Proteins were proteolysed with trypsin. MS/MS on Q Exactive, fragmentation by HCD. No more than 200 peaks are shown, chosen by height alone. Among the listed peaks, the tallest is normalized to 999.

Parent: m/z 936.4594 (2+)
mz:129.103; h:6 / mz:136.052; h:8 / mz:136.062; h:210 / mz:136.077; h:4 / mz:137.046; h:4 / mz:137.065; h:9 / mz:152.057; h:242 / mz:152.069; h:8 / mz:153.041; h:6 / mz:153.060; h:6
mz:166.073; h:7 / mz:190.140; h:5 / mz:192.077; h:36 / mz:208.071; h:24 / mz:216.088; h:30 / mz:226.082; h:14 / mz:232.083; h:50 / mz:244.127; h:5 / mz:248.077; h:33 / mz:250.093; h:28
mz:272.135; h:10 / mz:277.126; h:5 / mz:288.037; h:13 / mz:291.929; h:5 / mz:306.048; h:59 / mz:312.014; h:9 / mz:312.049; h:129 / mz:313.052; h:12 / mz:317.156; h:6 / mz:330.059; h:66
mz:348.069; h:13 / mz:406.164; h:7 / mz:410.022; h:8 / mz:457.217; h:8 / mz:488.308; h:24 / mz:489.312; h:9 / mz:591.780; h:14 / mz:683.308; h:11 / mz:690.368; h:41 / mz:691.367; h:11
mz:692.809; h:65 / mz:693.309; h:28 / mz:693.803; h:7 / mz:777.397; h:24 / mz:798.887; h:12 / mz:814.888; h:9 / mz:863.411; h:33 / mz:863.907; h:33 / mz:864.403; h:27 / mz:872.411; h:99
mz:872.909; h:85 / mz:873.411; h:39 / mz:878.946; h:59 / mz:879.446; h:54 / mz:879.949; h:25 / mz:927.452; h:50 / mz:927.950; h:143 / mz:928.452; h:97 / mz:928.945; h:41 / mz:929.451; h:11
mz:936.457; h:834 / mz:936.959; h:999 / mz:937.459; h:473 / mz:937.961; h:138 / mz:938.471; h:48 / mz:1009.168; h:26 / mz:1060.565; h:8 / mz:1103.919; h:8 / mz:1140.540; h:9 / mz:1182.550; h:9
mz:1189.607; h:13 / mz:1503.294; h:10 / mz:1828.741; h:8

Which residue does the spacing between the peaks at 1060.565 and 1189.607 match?
The two peaks differ by 129.042; this matches glutamate (E), residue mass 129.043.

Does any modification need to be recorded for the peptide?
The answer is no.

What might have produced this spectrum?
DRNAPEERVDSDIVEK (99%)

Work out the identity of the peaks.
  129.103 y1-H2O
  272.135 b2
  457.217 b4
  488.308 y4
  489.312 y4 isotope
  591.780 b10++
  683.308 b6
  690.368 y6
  691.367 y6 isotope
  692.809 b12++
  693.309 b12++ isotope
  798.887 b14++
  863.411 b15++
  863.907 b15++ isotope
  864.403 b15++ 2nd isotope
  878.946 y15++
  879.446 y15++ isotope
  879.949 y15++ 2nd isotope
  927.452 precursor-H2O++
  927.950 precursor-NH3++
  928.452 precursor-NH3++ isotope
  936.457 precursor++
  936.959 precursor++ isotope
  937.459 precursor++ 2nd isotope
  937.961 precursor++ 3rd isotope
  1060.565 y9
  1182.550 b10
  1189.607 y10

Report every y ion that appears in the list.
y4, y6, y9, y10 and y15.

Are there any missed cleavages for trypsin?
Yes: after R2 and R8 (2 in all).

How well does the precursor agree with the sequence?
Calculated m/z: 936.4583; error: +1.2 ppm.

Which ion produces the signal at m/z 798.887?
m/z 798.887 is b14++: the first 14 residues (DRNAPEERVDSDIV), charge 2+.